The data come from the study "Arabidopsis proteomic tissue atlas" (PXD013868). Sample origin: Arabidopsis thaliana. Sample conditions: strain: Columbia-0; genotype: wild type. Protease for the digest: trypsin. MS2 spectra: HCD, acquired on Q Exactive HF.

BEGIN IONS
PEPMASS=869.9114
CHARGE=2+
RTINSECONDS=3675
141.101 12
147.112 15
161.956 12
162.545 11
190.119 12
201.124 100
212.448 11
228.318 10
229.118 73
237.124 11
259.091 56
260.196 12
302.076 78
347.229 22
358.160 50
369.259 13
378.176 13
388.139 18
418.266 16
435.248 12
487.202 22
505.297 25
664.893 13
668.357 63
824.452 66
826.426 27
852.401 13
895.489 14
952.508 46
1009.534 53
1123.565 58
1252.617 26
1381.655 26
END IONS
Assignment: DLEEENGGAGVYSASLK
Confidence in the match: 99%
Mods: none; Theoretical neutral mass: 1737.8057 Da; Intensity explained: 73%; Measured neutral mass: 1737.808 Da; Order taken from the database: D1-L2, G10-V11
Ions assigned: y1 147.112; y2 260.196; y3 347.229; y4 418.266; y5 505.297; y6 668.357; y8 824.452; y9 895.489; y10 952.508; y11 1009.534; y12 1123.565; y13 1252.617; y14 1381.655; b2 229.118; b3 358.160; b4 487.202; a2 201.124; int(EE) 259.091